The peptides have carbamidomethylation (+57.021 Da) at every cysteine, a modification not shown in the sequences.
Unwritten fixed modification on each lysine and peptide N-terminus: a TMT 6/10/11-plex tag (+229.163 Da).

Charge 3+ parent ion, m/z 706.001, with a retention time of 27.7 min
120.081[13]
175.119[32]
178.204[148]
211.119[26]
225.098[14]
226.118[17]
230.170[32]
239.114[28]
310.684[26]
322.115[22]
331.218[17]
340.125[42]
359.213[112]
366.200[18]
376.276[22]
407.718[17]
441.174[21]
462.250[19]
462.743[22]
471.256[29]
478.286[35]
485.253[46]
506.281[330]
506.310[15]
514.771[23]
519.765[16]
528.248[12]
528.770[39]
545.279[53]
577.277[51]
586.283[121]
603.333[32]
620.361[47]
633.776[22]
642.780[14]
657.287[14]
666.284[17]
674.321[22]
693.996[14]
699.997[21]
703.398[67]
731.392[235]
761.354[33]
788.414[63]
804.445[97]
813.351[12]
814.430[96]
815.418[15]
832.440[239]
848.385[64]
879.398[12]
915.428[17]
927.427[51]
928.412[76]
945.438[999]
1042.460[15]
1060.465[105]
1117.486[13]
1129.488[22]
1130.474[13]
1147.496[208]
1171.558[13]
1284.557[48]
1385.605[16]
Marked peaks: y8 at 945.438; b2 at 506.281; b5 at 832.440; b4 at 731.392; y10 at 1147.496; b8 2+ at 586.283; b1 at 359.213; y9 at 1060.465; a5 at 804.445; b5-H2O at 814.430; y8-NH3 at 928.412; a4 at 703.398; y7 at 848.385; y4 at 545.279; y8-H2O at 927.427; b8-H2O 2+ at 577.277; y11 at 1284.557; b6 2+ at 485.253; int HSD at 340.125; b7 2+ at 528.770; a2 at 478.286; y6 at 761.354; tag ion at 230.170; b3 at 603.333; y1 at 175.119; int TH at 239.114; int TH-CO at 211.119; int HSD-H2O at 322.115; y5 at 674.321; y10-H2O at 1129.488; y11-H2O 2+ at 633.776; prec-H2O 3+ at 699.997; int THSD at 441.174; int PQTHSD at 666.284; int PQ at 226.118; a1 at 331.218; y12 at 1385.605; b7-H2O 2+ at 519.765; b5-NH3 at 815.418; y9-H2O at 1042.460; int HS at 225.098; int PSSEQQ at 657.287; y11 2+ at 642.780; y10-NH3 at 1130.474; b8 at 1171.558; imm. F at 120.081; y15 2+ at 879.398; y4-NH3 at 528.248
Proposed peptide: EFPQTHSDPSSEQQNR - secure
Elemental formula: C85[13C]4H135N26[15N]O33; Cleavages seen: 13 of 15; Protein: Glucocorticoid receptor (Nr3c1, P06537); Protein's organism: Mus musculus; Order taken from the database: Q13-N15

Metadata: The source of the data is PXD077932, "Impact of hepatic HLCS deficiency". Species of origin: Mus musculus. Digestion: trypsin. Spectra from Orbitrap Fusion Lumos, fragmentation method HCD.